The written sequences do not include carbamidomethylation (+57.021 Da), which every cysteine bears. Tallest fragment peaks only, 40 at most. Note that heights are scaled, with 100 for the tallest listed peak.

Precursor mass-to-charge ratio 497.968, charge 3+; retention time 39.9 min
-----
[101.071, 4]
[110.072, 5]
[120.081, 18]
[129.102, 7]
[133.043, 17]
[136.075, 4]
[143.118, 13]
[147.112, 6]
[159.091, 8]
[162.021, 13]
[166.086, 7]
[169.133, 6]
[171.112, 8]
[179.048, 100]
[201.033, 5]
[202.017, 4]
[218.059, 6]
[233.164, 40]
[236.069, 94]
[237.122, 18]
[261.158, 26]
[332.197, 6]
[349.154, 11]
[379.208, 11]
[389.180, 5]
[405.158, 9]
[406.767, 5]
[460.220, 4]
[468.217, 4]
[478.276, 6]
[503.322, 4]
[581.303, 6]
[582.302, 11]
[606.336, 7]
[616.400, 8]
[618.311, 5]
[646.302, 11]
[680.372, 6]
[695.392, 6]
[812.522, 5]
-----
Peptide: TQTHLVPVLATAIK
Confidence in the match: high, 90%
Close rivals: -
Intensity explained: 11% | Bonds covered: 6 of 13 | Observed mass: 1490.882 Da
Peaks accounted for:
- y6, 616.400
- y1-H2O, 129.102
- b5, 581.303
- b6, 680.372
- y1, 147.112
- immonium H, 110.072
- y8, 812.522
- y8²⁺, 406.767
- b4, 468.217
- immonium Q, 101.071
- y5, 503.322

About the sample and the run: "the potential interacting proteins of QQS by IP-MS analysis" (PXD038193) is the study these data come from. The sample was taken from Arabidopsis thaliana. Recorded for this sample: material: anthers; time: flower stage 12-15; genotype: wild type; extract: anti-FLAG immunoprecipitation. The digesting enzyme was trypsin. Peptides were fragmented with HCD and the spectra were recorded on LTQ.